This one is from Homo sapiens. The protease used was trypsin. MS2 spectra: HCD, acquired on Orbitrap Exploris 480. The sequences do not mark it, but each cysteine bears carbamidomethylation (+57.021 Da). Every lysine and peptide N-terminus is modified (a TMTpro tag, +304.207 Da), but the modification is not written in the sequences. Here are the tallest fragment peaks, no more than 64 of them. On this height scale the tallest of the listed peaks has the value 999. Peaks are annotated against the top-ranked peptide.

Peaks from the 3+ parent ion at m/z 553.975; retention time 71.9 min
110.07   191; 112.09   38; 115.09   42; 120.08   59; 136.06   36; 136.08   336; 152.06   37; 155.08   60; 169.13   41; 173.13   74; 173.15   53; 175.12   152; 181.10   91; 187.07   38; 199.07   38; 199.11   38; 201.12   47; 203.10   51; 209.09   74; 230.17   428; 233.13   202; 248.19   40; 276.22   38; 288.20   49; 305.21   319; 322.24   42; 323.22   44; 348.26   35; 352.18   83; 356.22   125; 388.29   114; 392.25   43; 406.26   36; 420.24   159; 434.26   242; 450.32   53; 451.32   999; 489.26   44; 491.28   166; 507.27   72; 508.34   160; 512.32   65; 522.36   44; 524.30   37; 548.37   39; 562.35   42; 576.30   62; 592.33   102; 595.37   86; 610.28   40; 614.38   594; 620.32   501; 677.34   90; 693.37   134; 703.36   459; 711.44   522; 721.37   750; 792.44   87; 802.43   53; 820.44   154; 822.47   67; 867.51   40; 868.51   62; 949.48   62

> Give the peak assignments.
* 451.32 = y1 +K
* 614.38 = y2 +Y
* 711.44 = y3 +P
* 356.22 = y3^2+
* 434.26 = b1 +E
* 491.28 = b2 +G
* 620.32 = b3 +E
* 721.37 = b4 +T
* 820.44 = b5 +V
* 949.48 = b6 +E
* 822.47 = y4-H2O
* 703.36 = b4-H2O
* 802.43 = b5-H2O
* 406.26 = a1
* 592.33 = a3
* 693.37 = a4
* 792.44 = a5
* 173.13 = TV-CO internal
* 187.07 = GE internal
* 201.12 = TV internal
* 136.08 = imm(Y)
* 305.21 = whole tag

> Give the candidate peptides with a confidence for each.
EGETVEPYK - 99%